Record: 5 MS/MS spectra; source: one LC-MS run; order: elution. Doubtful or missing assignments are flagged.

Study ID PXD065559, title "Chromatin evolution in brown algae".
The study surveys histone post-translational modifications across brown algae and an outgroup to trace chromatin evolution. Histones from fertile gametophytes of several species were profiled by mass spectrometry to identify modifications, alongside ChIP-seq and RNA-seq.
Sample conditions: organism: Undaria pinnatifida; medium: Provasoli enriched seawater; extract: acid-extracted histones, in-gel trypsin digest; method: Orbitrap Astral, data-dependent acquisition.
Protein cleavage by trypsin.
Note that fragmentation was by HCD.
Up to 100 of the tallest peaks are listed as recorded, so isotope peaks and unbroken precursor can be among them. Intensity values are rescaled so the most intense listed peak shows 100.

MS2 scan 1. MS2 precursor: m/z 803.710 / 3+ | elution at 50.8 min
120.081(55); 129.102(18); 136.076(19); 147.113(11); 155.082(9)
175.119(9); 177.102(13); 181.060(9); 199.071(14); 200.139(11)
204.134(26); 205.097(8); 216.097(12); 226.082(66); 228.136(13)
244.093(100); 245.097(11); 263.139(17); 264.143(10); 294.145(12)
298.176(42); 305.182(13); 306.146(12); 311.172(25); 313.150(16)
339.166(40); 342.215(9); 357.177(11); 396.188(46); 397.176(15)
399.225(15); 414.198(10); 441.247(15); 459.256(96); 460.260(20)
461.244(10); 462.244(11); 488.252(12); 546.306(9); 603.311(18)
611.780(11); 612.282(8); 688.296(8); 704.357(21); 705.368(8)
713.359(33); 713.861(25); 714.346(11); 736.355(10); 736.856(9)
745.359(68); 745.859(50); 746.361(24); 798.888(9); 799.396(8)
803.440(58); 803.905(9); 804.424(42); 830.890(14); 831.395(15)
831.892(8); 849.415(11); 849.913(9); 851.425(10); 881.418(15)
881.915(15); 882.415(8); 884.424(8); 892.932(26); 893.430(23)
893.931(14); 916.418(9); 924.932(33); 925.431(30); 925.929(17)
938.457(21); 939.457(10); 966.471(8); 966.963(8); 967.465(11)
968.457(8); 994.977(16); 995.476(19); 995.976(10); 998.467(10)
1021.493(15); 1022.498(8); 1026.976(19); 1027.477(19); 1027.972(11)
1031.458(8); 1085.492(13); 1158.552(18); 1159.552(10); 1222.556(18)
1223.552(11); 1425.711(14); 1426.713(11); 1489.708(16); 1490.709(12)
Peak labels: y1+ 147.113 | y2+ 204.134 | y3+ 305.182 | y5+ 459.256 | y7+ 603.311 | y8+ 704.357 | y9+ 851.425 | y10+ 938.457 | b2+ 244.093 | b3+ 357.177 | b4+ 414.198 | y1-H2O+ 129.102 | y5-H2O+ 441.247 | b2-H2O+ 226.082 | b3-H2O+ 339.166 | b4-H2O+ 396.188 | b4-NH3+ 397.176 | a2+ 216.097 | internal PG 155.082 | internal GF-CO 177.102 | internal NL-CO 200.139 | internal GF 205.097 | internal NL 228.136 | internal GFT 306.146 | internal PGTG 313.150 | imm(F) 120.081 | b2+ isotope 245.097 | y5+ isotope 460.260 | y10+ isotope 939.457
Match: ENLGFTTGN[+0.9840]PGLHMSFTGSPGTGK at M+1 (70%); ENLGFTTGNPGLHMSFTGSPGTGK at M+2 (20%)
The extra dalton could be deamidation or an isotope peak.
Protein: CfxQ-like protein (cbbx, A0A0R6LUT6)

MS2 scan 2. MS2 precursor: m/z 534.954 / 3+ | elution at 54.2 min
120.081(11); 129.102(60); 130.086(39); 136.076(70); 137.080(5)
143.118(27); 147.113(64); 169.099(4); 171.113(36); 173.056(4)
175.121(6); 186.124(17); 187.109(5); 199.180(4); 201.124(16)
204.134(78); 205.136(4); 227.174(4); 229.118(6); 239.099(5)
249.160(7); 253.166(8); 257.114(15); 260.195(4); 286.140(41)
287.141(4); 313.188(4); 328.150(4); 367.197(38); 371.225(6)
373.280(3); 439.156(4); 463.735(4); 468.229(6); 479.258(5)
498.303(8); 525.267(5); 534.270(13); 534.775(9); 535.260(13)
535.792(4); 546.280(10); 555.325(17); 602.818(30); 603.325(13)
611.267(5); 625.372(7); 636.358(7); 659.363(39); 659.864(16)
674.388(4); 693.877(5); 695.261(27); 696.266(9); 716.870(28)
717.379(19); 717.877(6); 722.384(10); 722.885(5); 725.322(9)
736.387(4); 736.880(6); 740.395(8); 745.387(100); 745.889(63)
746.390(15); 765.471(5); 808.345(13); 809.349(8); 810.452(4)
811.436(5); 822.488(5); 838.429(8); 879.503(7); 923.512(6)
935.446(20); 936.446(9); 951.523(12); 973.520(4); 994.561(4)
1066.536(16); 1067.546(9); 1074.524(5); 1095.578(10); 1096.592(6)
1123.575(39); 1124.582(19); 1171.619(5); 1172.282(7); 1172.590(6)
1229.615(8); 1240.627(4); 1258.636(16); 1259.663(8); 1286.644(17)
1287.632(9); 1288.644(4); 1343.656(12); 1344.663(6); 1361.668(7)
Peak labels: y1+ 147.113 | y2+ 204.134 | y3+ 367.197 | y5+ 611.267 | y8+ 935.446 | y8++ 468.229 | y9++ 546.280 | y10++ 602.818 | y11++ 659.363 | y12++ 716.870 | y13++ 745.387 | b2+ 171.113 | b3+ 286.140 | b7+ 765.471 | y1-H2O+ 129.102 | y1-NH3+ 130.086 | y2-H2O+ 186.124 | y2-NH3+ 187.109 | y9-NH3+ 1074.524 | y13-H2O++ 736.387 | y13-NH3++ 736.880 | a2+ 143.118 | internal GD 173.056 | internal IL-CO 199.180 | internal DI-CO 201.124 | internal IL 227.174 | internal DI 229.118 | internal DILR 498.303 | imm(Y) 136.076 | imm(Y) isotope 137.080 | y2+ isotope 205.136 | b3+ isotope 287.141 | y10++ isotope 603.325 | y11++ isotope 659.864 | y13++ isotope 745.889 | y13++ 2nd isotope 746.390 | y8+ isotope 936.446
Match: LGDILRPLNS[+27.9949]EYGK (90%)
Theoretical neutral mass: 1601.8413 Da

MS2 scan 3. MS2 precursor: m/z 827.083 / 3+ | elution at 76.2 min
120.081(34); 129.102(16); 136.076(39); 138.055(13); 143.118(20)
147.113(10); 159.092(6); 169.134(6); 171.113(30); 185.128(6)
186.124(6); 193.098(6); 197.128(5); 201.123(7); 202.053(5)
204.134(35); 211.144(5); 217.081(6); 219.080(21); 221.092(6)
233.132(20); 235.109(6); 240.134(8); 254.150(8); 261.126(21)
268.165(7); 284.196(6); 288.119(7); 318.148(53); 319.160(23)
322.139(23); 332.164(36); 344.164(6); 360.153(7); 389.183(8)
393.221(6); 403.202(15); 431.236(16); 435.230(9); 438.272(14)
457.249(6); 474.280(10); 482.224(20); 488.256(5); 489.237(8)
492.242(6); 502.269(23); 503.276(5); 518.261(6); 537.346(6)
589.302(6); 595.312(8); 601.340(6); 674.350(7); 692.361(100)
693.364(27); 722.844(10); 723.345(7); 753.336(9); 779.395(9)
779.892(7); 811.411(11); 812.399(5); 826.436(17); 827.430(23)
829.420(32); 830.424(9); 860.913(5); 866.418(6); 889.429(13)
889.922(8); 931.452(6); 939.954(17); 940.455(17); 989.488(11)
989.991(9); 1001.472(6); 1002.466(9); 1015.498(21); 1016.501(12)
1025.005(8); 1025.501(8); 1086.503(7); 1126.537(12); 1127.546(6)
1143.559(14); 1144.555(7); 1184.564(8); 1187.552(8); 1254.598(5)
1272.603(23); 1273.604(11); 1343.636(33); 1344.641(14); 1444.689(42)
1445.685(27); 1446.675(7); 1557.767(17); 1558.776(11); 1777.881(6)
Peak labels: none
Match: no peptide assigned

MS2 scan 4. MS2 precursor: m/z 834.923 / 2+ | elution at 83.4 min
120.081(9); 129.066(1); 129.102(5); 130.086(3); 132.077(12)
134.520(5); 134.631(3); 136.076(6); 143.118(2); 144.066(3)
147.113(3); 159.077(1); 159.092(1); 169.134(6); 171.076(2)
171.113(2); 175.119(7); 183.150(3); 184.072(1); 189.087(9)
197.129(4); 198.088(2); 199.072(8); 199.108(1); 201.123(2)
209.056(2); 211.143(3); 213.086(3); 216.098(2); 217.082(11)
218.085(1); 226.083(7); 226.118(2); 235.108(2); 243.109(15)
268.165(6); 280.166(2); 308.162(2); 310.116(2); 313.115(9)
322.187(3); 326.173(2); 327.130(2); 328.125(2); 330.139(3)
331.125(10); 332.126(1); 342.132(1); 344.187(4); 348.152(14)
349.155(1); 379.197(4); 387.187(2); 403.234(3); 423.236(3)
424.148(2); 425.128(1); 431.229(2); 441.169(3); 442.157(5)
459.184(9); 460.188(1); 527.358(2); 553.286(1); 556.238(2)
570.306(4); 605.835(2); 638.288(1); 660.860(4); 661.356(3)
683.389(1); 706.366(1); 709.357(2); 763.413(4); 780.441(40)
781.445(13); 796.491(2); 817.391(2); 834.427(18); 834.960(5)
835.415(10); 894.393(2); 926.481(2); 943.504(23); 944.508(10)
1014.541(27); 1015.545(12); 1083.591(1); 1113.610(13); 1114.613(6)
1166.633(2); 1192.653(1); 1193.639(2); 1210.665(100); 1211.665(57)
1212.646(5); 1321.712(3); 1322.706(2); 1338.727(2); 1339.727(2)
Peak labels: y1+ 175.119 | y2+ 322.187 | y3+ 423.236 | y4+ 570.306 | y5+ 683.389 | y6+ 780.441 | y7+ 943.504 | y8+ 1014.541 | y9+ 1113.610 | y10+ 1210.665 | y10++ 605.835 | y11+ 1338.727 | b2+ 216.098 | b3+ 331.125 | b4+ 459.184 | b5+ 556.238 | y6-NH3+ 763.413 | y7-NH3+ 926.481 | y10-H2O+ 1192.653 | y10-NH3+ 1193.639 | y11-H2O++ 660.860 | b2-H2O+ 198.088 | b2-NH3+ 199.072 | b3-H2O+ 313.115 | b4-H2O+ 441.169 | b4-NH3+ 442.157 | internal VA-CO 143.118 | internal PV-CO 169.134 | internal VA 171.113 | internal PI-CO 183.150 | internal TN[+0.9840]-CO 189.087 | internal PV 197.129 | internal PI 211.143 | internal TN[+0.9840] 217.082 | internal QP 226.118 | internal AY 235.108 | internal PVA 268.165 | internal PVAY 431.229 | imm(F) 120.081 | imm(Y) 136.076 | internal TN[+0.9840] isotope 218.085 | b3+ isotope 332.126 | b4+ isotope 460.188 | y11-H2O++ isotope 661.356 | y6+ isotope 781.445 | y7+ isotope 944.508 | y8+ isotope 1015.545 | y9+ isotope 1114.613 | y10+ isotope 1211.665 | y11+ isotope 1339.727
Match: NTN[+0.9840]QPVAYPIFTFR (60%); N[+0.9840]TNQPVAYPIFTFR (35%)
The fragments leave the site open.

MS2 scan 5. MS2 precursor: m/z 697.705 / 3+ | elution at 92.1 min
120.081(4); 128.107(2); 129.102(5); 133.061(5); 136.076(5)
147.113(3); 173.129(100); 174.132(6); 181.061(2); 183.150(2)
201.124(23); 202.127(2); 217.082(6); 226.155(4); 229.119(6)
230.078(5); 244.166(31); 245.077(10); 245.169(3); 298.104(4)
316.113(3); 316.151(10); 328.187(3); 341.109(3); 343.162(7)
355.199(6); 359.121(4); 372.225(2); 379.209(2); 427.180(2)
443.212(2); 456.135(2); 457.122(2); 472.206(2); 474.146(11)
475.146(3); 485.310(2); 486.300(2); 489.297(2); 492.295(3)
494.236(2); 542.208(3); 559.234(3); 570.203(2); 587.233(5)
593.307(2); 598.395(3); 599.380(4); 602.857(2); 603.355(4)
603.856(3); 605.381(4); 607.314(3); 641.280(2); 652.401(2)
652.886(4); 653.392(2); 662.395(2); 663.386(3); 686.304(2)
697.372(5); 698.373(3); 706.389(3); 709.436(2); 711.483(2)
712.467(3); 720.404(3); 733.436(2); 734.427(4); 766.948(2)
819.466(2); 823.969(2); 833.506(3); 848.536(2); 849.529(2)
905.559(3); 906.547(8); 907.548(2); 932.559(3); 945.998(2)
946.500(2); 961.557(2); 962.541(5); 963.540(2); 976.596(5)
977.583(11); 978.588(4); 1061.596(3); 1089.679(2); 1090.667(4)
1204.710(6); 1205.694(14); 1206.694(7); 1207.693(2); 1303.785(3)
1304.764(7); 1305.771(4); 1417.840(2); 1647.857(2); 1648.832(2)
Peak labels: y1+ 147.113 | y2+ 244.166 | y4+ 486.300 | y5+ 599.380 | y6+ 712.467 | y7+ 849.529 | y8+ 906.547 | y9+ 977.583 | y9++ 489.297 | y10+ 1090.667 | y11+ 1205.694 | y11++ 603.355 | y12+ 1304.764 | y12++ 652.886 | y13+ 1417.840 | y13++ 709.436 | y14++ 766.948 | y15++ 823.969 | y17++ 945.998 | b2+ 201.124 | b3+ 316.151 | b5+ 559.234 | y1-H2O+ 129.102 | y2-H2O+ 226.155 | y3-H2O+ 355.199 | b4-H2O+ 427.180 | b5-NH3+ 542.208 | a2+ 173.129 | internal DE-CO 217.082 | internal LD 229.119 | internal ND 230.078 | internal DE 245.077 | internal DLV 328.187 | internal DEN-H2O 341.109 | internal NDL 343.162 | internal DEN 359.121 | internal IAGH 379.209 | internal LDEN 472.206 | internal DEND 474.146 | a2+ isotope 174.132 | b2+ isotope 202.127 | y2+ isotope 245.169 | internal DEND isotope 475.146 | y11++ isotope 603.856 | y12++ isotope 653.392 | y8+ isotope 907.548 | y17++ isotope 946.500 | y9+ isotope 978.588 | y11+ isotope 1206.694 | y11+ 2nd isotope 1207.693 | y12+ isotope 1305.771
Match: SLDENDLVDIAGHILLQ[+0.9840]PK (45%)